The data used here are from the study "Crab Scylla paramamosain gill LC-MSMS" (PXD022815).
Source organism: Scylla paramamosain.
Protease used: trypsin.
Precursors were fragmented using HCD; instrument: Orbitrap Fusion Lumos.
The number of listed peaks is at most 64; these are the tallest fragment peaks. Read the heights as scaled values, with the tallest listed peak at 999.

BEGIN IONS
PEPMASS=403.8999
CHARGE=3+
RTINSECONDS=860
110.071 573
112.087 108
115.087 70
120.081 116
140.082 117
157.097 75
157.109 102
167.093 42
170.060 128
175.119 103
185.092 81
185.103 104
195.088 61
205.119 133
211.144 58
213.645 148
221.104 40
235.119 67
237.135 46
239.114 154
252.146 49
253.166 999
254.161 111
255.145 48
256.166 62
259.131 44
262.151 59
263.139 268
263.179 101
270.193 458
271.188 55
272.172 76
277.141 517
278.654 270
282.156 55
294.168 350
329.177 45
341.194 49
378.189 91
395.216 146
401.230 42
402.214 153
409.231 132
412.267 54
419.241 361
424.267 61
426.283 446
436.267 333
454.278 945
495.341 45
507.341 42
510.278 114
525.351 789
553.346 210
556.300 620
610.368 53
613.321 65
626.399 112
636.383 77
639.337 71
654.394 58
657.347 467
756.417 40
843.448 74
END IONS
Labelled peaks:
* 110.071 = Imm-H
* 112.087 = Imm-R-NH3
* 120.081 = Imm-F
* 157.097 = int(PS-CO)
* 175.119 = b3-H2O(2+)
* 185.092 = int(PS)
* 221.104 = int(TH-H2O)
* 239.114 = int(TH)
* 253.166 = b2-NH3
* 254.161 = int(RP)
* 263.139 = y2
* 270.193 = b2
* 278.654 = y4(2+)
* 294.168 = int(HR)
* 329.177 = y5(2+)
* 341.194 = int(RPS)
* 395.216 = int(THR)
* 401.230 = y3-H2O
* 402.214 = y3-NH3
* 419.241 = y3
* 426.283 = a4
* 436.267 = b4-H2O
* 454.278 = b4
* 525.351 = a5
* 553.346 = b5
* 556.300 = y4
* 626.399 = a6
* 636.383 = b6-H2O
* 639.337 = y5-H2O
* 654.394 = b6
* 657.347 = y5
* 756.417 = y6
* 843.448 = y7
Proposed peptide: IRPSVTHRPF (near certain)
Modifications: none
Molecular formula: C55H88N18O13
Precursor mass error: +0.0 ppm
Intensity explained: 76%
Cleavages seen: 7 of 9
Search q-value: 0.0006
Protein match: Homogentisate 1,2-dioxygenase (O3P69_009501, A0AAW0SU86)
Neutral mass: 1208.678 Da
Cleavage: one end was not made by the enzyme